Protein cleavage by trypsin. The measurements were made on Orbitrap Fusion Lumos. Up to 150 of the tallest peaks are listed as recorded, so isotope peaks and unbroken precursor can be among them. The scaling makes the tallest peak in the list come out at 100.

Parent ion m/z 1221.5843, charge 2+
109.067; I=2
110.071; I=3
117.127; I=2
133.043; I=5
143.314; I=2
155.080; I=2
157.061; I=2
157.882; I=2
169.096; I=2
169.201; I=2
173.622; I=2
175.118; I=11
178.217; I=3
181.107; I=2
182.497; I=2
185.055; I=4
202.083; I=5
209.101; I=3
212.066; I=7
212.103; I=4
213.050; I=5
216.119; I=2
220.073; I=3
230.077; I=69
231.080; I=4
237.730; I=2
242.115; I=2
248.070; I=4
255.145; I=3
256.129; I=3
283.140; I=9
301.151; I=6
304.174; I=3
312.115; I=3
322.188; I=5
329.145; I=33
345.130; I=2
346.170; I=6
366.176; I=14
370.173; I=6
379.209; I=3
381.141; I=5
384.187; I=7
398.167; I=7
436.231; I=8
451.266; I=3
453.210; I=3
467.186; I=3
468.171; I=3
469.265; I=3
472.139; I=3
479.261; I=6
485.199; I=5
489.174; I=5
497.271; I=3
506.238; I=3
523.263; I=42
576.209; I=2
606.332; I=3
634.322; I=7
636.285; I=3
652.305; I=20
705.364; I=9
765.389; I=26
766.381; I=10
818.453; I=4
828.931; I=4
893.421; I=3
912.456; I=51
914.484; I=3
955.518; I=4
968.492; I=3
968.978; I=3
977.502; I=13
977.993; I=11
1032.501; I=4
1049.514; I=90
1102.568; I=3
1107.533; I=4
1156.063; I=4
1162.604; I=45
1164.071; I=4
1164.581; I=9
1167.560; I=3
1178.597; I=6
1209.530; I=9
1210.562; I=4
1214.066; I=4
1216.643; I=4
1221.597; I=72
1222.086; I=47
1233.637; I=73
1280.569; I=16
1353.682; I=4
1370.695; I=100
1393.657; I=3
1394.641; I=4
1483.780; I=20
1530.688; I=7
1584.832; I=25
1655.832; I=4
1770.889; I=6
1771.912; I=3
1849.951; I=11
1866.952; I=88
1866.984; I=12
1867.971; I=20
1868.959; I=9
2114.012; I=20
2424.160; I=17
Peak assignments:
* 175.118 = y1
* 322.188 = y2
* 379.209 = y3
* 436.231 = y4
* 523.263 = y5
* 652.305 = y6
* 765.389 = y7
* 912.456 = y8
* 1049.514 = y9
* 1162.604 = y10
* 1233.637 = y11
* 1370.695 = y12
* 1483.780 = y13
* 1584.832 = y14
* 1866.952 = y18
* 977.502 = y19^2
* 2114.012 = y20
* 1164.071 = y22^2
* 230.077 = b2
* 329.145 = b3
* 489.174 = b4
* 576.209 = b5
* 1209.530 = b12
* 1280.569 = b13
* 1393.657 = b14
* 304.174 = y2-H2O
* 506.238 = y5-NH3
* 1353.682 = y12-NH3
* 1849.951 = y18-NH3
* 968.492 = y19-H2O^2
* 968.978 = y19-NH3^2
* 212.066 = b2-H2O
* 213.050 = b2-NH3
* 312.115 = b3-NH3
* 202.083 = a2
* 301.151 = a3
* 155.080 = int(PG)
* 212.103 = int(PGG)
* 220.073 = int(C(+57.02)S-CO)
* 242.115 = int(SPG)
* 248.070 = int(C(+57.02)S)
* 283.140 = int(PGGA)
* 384.187 = int(PGGAT)
* 497.271 = int(PGGATI)
* 110.071 = imm. H
* 133.043 = imm. C(cam)
* 231.080 = b2 iso1
* 1164.581 = y22^2 iso1
* 1867.971 = y18 iso1
* 1868.959 = y18 iso2
Candidate peptides:
1. DNVC(+57.02)SPGGATIHALHFLESGGFR (0.99)
Modified residues: carbamidomethylation on C4
Formula: C106H160N32O33S
Bond coverage: 19 of 22
Measured neutral mass: 2441.154 Da
Residues whose order the peaks leave open: P6-A9